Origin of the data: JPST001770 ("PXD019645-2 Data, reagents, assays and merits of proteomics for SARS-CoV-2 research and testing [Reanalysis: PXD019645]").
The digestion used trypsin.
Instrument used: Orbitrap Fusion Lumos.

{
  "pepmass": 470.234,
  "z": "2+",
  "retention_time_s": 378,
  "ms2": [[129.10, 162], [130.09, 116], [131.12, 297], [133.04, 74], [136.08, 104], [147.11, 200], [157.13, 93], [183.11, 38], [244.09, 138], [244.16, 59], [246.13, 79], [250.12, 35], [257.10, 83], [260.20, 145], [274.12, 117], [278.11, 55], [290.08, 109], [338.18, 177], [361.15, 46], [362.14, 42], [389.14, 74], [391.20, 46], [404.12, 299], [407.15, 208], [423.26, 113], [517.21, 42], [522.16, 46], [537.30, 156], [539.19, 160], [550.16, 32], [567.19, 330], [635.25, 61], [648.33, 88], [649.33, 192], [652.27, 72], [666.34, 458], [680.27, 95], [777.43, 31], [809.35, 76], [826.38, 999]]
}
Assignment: LC[+57.0215]ENYIK - 0.99
Mods: carbamidomethylation on C2
Matched intensity: 76%
Cleavages seen: 6 of 6
Observed mass: 938.453 Da
Ions assigned: [(826.38, "y(6)"), (666.34, "y(5)"), (567.19, "C[+57.0215]ENY internal"), (404.12, "C[+57.0215]EN internal"), (407.15, "ENY internal"), (147.11, "y(1)"), (129.10, "y(1)-18"), (537.30, "y(4)"), (260.20, "y(2)"), (244.09, "EN internal"), (274.12, "b(2)"), (130.09, "y(1)-17"), (423.26, "y(3)"), (290.08, "C[+57.0215]E internal"), (136.08, "Y immonium"), (680.27, "b(5)"), (648.33, "y(5)-18"), (246.13, "a(2)"), (809.35, "y(6)-17"), (133.04, "C(cam) immonium"), (389.14, "ENY-18 internal"), (652.27, "a(5)"), (278.11, "NY internal"), (391.20, "NYI internal"), (517.21, "b(4)"), (250.12, "NY-28 internal")]